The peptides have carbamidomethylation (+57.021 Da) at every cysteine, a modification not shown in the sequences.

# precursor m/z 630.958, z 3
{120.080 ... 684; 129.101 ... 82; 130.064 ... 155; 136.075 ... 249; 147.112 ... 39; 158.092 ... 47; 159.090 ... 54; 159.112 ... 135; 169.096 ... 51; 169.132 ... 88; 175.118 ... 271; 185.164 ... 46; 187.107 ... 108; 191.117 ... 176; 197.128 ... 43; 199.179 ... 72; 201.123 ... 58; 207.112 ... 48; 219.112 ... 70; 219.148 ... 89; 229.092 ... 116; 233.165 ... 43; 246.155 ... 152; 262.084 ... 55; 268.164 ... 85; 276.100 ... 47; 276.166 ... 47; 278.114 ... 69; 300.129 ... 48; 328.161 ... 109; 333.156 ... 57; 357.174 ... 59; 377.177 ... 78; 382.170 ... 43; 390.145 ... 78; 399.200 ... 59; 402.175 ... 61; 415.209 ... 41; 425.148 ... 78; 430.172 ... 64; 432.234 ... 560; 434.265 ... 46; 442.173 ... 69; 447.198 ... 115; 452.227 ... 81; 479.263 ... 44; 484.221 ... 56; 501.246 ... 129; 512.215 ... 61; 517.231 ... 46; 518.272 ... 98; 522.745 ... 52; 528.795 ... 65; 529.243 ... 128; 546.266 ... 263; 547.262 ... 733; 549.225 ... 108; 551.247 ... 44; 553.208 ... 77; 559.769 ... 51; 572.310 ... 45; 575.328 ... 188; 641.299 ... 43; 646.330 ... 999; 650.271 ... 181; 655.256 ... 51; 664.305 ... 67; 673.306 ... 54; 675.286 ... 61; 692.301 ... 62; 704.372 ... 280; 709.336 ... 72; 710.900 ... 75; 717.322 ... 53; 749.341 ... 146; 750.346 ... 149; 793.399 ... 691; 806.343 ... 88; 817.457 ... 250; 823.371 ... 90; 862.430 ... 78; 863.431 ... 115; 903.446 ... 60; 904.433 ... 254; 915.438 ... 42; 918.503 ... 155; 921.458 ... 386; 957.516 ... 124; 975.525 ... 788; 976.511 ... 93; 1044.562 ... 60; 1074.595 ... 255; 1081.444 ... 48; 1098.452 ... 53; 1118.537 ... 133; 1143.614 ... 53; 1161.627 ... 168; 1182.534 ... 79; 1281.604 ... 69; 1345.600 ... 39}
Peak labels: 120.080: Imm-F, 136.075: Imm-Y, 158.092: y1-NH3, 159.090: Imm-W, 175.118: y1, 191.117: a2, 219.112: b2, 229.092: int NN, 246.155: y2, 262.084: int GGM(+15.99), 276.100: int M(+15.99)Q, 278.114: int YGG, 300.129: int ANN, 328.161: int NNV, 333.156: b3, 390.145: int GGM(+15.99)Q, 399.200: int ANNV, 415.209: y3-NH3, 425.148: int YGGM(+15.99), 430.172: b4-NH3, 432.234: y3, 447.198: b4, 452.227: y7-H2O^2+, 518.272: a5, 529.243: b5-NH3, 546.266: b5, 547.262: y4, 641.299: y11-CH4SO^2+, 646.330: y5, 664.305: y11-H2O^2+, 673.306: y11^2+, 692.301: b6-NH3, 709.336: b6, 793.399: y6, 806.343: b8-NH3, 823.371: b8, 903.446: y7-H2O, 904.433: y7-NH3, 921.458: y7, 1081.444: b10-NH3, 1098.452: b10, 1118.537: y10-CH4SO, 1182.534: y10, 1281.604: y11-CH4SO, 1345.600: y11
Best hit: FANNVYGGM(+15.99)QFVDWAR
Confidence in the match: 0.99
Other candidates: none
Modified residues: oxidation on M9; Calculated monoisotopic mass: 1889.8519 Da; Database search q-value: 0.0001; Source protein: Protein RETICULATA, chloroplastic (KIW84_034296, A0A9D4Y2F9); Species: Pisum sativum; Stretches of unproven order: F1-A2
Further peaks fit a co-eluting peptide: VSVGTLEWITR [z=2] - 187.107: b2, 276.166: y2, 575.328: y4, 704.372: y5, 817.457: y6, 918.503: y7, 975.525: y8, 1074.595: y9, 1161.627: y10

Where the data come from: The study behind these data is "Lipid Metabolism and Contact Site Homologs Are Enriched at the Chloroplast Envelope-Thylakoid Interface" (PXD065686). The material is from Lathyrus oleraceus. Conditions of this sample: material: chloroplast membrane fraction; extract: sucrose gradient membrane fraction, in-gel tryptic digest. The sample was digested using trypsin. Instrument: Orbitrap Eclipse.